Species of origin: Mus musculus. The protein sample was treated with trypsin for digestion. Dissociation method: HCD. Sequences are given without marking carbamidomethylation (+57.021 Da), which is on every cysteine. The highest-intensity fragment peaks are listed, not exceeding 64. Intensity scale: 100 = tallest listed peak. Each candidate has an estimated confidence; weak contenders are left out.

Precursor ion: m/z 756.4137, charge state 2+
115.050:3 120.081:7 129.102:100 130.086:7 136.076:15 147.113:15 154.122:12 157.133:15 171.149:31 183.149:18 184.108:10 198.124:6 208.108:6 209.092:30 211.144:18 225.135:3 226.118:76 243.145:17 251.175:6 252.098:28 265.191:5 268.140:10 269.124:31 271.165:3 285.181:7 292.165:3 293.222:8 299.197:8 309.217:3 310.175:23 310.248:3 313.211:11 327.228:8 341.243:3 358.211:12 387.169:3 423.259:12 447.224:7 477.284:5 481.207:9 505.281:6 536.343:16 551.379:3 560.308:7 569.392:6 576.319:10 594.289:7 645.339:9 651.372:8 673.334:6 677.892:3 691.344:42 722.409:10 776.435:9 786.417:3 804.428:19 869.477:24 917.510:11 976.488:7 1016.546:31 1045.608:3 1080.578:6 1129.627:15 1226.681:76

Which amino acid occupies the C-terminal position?
K, lysine.

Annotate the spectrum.
y1 147.113; y2 310.175; y3 423.259; y4 536.343; y5 651.372; y6 722.409; y7 869.477; y8 1016.546; y9 1129.627; y10 1226.681; y11++ 677.892; b8 976.488; y1-H2O 129.102; y1-NH3 130.086; y2-H2O 292.165; b2-H2O 268.140; b2-NH3 269.124; internal PLF 358.211; internal FADI 447.224; internal FFAD 481.207; internal PLFF 505.281; internal PLFFA 576.319; internal PLFFAD 691.344; imm. F 120.081; imm. Y 136.076

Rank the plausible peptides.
{"(carb)-NKPLFFADILYK": "fairly high"}

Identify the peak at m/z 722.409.
The peak at m/z 722.409 comes from y6, that is, the last 6 residues (ADILYK), charge 1+.